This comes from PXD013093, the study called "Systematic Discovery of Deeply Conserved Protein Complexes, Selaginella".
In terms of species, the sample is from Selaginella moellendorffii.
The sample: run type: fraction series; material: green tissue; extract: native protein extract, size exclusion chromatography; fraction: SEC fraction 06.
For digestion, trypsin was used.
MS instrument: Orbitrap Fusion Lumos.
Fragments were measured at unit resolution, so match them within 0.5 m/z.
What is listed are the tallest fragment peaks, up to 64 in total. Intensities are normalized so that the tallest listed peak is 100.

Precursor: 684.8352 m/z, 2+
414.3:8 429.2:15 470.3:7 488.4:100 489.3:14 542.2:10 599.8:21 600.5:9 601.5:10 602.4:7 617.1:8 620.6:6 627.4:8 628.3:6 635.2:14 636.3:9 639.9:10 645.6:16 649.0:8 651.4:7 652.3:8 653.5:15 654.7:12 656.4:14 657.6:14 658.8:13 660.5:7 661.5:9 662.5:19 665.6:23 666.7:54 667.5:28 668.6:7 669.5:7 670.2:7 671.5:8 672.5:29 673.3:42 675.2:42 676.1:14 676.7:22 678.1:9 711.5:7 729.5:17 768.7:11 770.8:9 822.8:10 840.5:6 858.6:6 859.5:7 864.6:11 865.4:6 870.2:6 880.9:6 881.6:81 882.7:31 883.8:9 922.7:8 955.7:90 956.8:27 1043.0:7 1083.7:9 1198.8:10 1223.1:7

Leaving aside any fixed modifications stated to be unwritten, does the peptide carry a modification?
No, none to report.

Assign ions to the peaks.
488.4 (y4) | 601.5 (y5 +I) | 729.5 (y6 +Q) | 858.6 (y7 +E) | 955.7 (y8 +P) | 1083.7 (y9 +Q) | 1198.8 (y10 +D) | 599.8 (y10^2) | 414.3 (b4) | 768.7 (b7 +PEQ) | 881.6 (b8 +I) | 470.3 (y4-H2O) | 711.5 (y6-H2O) | 840.5 (y7-H2O) | 864.6 (b8-NH3) | 489.3 (y4 iso1) | 882.7 (b8 iso1) | 956.8 (y8 iso1)

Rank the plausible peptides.
1. AVDQPEQIPEDK (confidence 99%)

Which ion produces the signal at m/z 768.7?
m/z 768.7 represents b7, namely the first 7 residues (AVDQPEQ), charge 1+.